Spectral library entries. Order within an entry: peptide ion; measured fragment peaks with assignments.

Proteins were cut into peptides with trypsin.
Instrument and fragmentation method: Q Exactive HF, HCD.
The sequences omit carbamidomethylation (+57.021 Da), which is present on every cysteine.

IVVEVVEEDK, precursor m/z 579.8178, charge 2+
102.056 (6) <imm. E>
120.081 (8)
129.103 (12) <y1-H2O>
130.087 (10) <y1-NH3>
136.076 (12)
140.976 (3)
143.119 (3)
147.113 (20) <y1>
167.056 (4)
171.150 (9) <internal VV-CO>
185.165 (100) <a2>
199.145 (9) <internal VV>
201.124 (16) <internal VE-CO>
213.160 (56) <b2>
229.119 (33) <internal VE>
244.094 (3)
246.181 (6)
262.140 (10) <y2>
273.137 (4)
279.133 (6)
325.283 (3)
328.187 (18) <internal VVE>
345.156 (4)
365.126 (3)
373.172 (6) <y3-H2O>
391.183 (8) <y3>
400.197 (3)
427.254 (6) <internal VVEV>
457.233 (5) <internal EVVE>
473.188 (4) <internal VEED>
493.300 (10)
502.210 (4) <y4-H2O>
520.224 (17) <y4>
619.294 (15) <y5>
635.384 (4)
718.365 (24) <y6>
760.788 (4)
847.402 (19) <y7>
946.476 (57) <y8>
1045.538 (8) <y9>
Assignment confidence: 99%

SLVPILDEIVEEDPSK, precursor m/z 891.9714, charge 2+
101.060 (4)
113.060 (20)
120.081 (7)
129.055 (7)
129.091 (9)
131.070 (46)
133.062 (7)
138.096 (3)
147.102 (100)
147.113 (7) <y1>
149.081 (23)
171.550 (4)
173.129 (26) <a2>
174.174 (3)
183.149 (31)
185.118 (13)
187.096 (8)
197.129 (5)
200.572 (3)
201.123 (39) <b2>
203.128 (14)
205.108 (11)
211.144 (16)
212.103 (3)
221.138 (6)
234.144 (4) <y2>
261.158 (4)
276.440 (3)
300.194 (4) <b3>
331.197 (17) <y3>
358.154 (4)
360.961 (4)
439.255 (5) <internal PILD>
485.974 (4)
501.126 (4)
568.290 (4)
681.369 (6)
704.305 (5) <y6>
742.878 (7)
803.380 (6) <y7>
883.277 (5)
916.449 (6) <y8>
1160.535 (6) <y10>
1161.535 (7) <y10 M+1>
1273.600 (18) <y11>
1483.755 (18) <y13>
1484.717 (10)
Assignment confidence: 99%

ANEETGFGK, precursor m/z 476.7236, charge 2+
101.072 (8)
102.056 (29) <imm. E>
104.054 (9)
105.066 (11)
110.072 (29)
120.081 (38) <imm. F>
129.103 (75) <y1-H2O>
130.087 (42) <y1-NH3>
136.076 (94)
138.055 (8)
141.066 (52) <internal TG-H2O>
143.118 (15)
147.077 (8)
147.113 (71) <y1>
149.024 (19)
158.092 (23) <a2>
159.077 (14) <internal TG>
169.061 (65) <b2-NH3>
171.113 (9)
173.128 (20)
175.120 (36)
186.088 (60) <b2>
186.124 (16) <y2-H2O>
187.108 (14) <y2-NH3>
187.145 (26)
201.124 (20)
204.135 (71) <y2>
215.085 (10)
215.139 (8)
216.098 (11) <internal NE-CO>
223.109 (10)
234.145 (23)
235.145 (20)
244.093 (12) <internal NE>
254.149 (9)
263.142 (8)
270.108 (17)
274.118 (8)
298.104 (19) <b3-NH3>
306.158 (8)
310.176 (12)
351.203 (30) <y3>
361.199 (100)
381.142 (18)
394.161 (10)
399.152 (18)
408.224 (46) <y4>
411.224 (11)
424.173 (8)
459.197 (8)
459.301 (83)
460.297 (13)
509.273 (71) <y5>
520.233 (8)
535.232 (12)
574.285 (14)
620.306 (17) <y6-H2O>
634.322 (7)
638.315 (30) <y6>
749.345 (15) <y7-H2O>
767.359 (46) <y7>
768.352 (10)
846.368 (8)
881.392 (9)
Assignment confidence: 99%

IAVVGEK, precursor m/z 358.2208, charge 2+
101.108 (5) <imm. K>
110.072 (4)
114.092 (25)
115.087 (7)
120.081 (7)
129.102 (64) <y1-H2O>
130.086 (65) <y1-NH3>
136.076 (11)
143.118 (7)
147.113 (100) <y1>
157.097 (4)
157.133 (37) <a2>
171.112 (6)
171.149 (7)
173.128 (4)
175.119 (8)
183.149 (6)
185.128 (30) <b2>
185.164 (6)
199.144 (7)
199.180 (34)
201.123 (4)
209.092 (4)
212.124 (19)
216.098 (6)
226.101 (15)
227.085 (75)
227.175 (6)
228.134 (14)
228.171 (4)
230.150 (11)
232.140 (6)
236.659 (5)
240.134 (5)
244.093 (18)
245.174 (5)
246.181 (16)
248.160 (46)
258.144 (14) <y2-H2O>
262.140 (8)
271.160 (5)
276.155 (9) <y2>
286.140 (5) <internal VGE>
333.176 (34) <y3>
340.169 (90)
343.161 (9)
345.225 (4)
349.206 (6)
373.173 (4)
375.226 (4)
376.253 (7)
390.198 (4)
423.242 (26)
432.244 (29) <y4>
456.247 (5)
460.251 (8)
472.239 (5)
489.267 (28)
489.341 (8)
523.303 (5)
531.313 (30) <y5>
569.309 (5)
573.336 (4)
602.350 (69) <y6>
Assignment confidence: 99%

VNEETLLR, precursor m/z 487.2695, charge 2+
101.071 (6)
102.055 (19) <imm. E>
102.754 (4)
104.053 (8)
110.061 (6)
110.072 (10)
116.071 (5)
120.081 (10)
121.219 (4)
127.087 (14)
129.103 (15)
130.086 (6)
131.535 (4)
136.076 (30)
136.085 (4)
141.102 (4)
143.119 (8)
145.097 (9)
147.113 (13)
155.081 (4)
157.133 (7)
158.093 (9) <y1-NH3>
169.098 (33)
173.092 (9)
173.128 (11)
175.119 (57) <y1>
183.114 (4)
186.124 (15) <a2>
197.093 (33) <b2-NH3>
197.128 (7) <internal TL-H2O>
214.119 (48) <b2>
215.139 (14) <internal TL>
216.098 (9) <internal NE-CO>
218.150 (4)
226.082 (7) <internal NE-H2O>
227.065 (5)
227.085 (7)
235.142 (5)
244.093 (12) <internal NE>
259.090 (5)
271.177 (11) <y2-NH3>
288.203 (35) <y2>
298.140 (9)
326.134 (13) <b3-NH3>
340.169 (11)
342.131 (6)
343.162 (12) <b3>
373.134 (5) <internal NEE>
401.288 (14) <y3>
402.696 (4)
407.200 (6)
419.723 (6)
420.706 (5)
427.185 (11)
502.335 (76) <y4>
613.369 (10) <y5-H2O>
631.379 (56) <y5>
689.366 (5)
742.405 (15) <y6-H2O>
760.421 (100) <y6>
839.426 (10)
840.417 (11)
857.433 (31) <y7-NH3>
874.461 (67) <y7>
Assignment confidence: 99%

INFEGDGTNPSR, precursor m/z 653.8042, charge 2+
100.128 (9)
101.071 (32)
102.056 (11) <imm. E>
110.072 (41)
120.081 (36) <imm. F>
128.310 (8)
129.102 (14)
133.490 (8)
135.812 (10)
138.636 (8)
138.762 (8)
140.119 (9)
175.119 (17) <y1>
200.102 (18)
200.138 (11) <a2>
215.910 (10)
228.134 (73) <b2>
231.471 (10)
234.124 (23) <internal NF-CO>
239.115 (12)
249.123 (16)
262.118 (19) <internal NF>
268.164 (9)
327.130 (12)
330.184 (13)
359.201 (17) <y3>
473.243 (11) <y4>
536.874 (10)
631.316 (46) <y6>
632.331 (16)
746.340 (24) <y7>
803.361 (100) <y8>
830.396 (14)
925.942 (11)
932.400 (68) <y9>
1079.473 (52) <y10>
1193.514 (12) <y11>
1204.496 (10)
Assignment confidence: 99%